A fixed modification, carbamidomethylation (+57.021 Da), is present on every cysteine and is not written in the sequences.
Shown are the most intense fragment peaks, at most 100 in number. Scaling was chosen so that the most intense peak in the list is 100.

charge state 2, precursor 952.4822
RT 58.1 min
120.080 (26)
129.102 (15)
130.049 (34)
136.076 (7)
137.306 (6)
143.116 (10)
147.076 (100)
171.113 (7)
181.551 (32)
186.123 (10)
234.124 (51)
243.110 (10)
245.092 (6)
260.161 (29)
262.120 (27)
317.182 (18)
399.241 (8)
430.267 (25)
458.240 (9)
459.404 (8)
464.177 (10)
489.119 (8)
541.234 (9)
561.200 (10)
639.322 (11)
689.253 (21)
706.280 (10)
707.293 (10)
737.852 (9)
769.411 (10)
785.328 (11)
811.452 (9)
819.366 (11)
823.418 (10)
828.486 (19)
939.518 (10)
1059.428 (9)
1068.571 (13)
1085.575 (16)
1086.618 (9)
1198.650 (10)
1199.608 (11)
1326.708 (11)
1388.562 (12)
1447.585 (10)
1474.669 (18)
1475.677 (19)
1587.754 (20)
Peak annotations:
y1	147.076
y2	260.161
y3	317.182
y4	430.267
y8	828.486
y10	1085.575
b2	262.120
b4	464.177
b6	706.280
b7	819.366
b13	1474.669
b13^2	737.852
b14	1587.754
y1-17	130.049
y8-17	811.452
y9-18	939.518
y10-17	1068.571
y14-18^2	769.411
b2-17	245.092
b5-17	561.200
b6-17	689.253
b9-17	1059.428
a2	234.124
internal IG	171.113
internal GK	186.123
internal NQ	243.110
F immonium	120.080
b13 iso1	1475.677
Top candidate: NFSDNQLQEGKNVIGLQ, 99%
Modified residues: none
Precursor mass error: +3.3 ppm
Share of listed intensity explained: 72%
Organism: Homo sapiens
Precursor neutral mass: 1902.950 Da
Residues whose order the peaks leave open: N1-F2, S3-D4, N5-Q6, Q8-E9, G10-V13

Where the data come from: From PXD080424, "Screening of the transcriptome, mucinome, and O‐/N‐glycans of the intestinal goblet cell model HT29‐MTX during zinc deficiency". The origin of the sample is Homo sapiens. Digestion enzyme: trypsin. Data were collected with HCD fragmentation on Orbitrap Eclipse.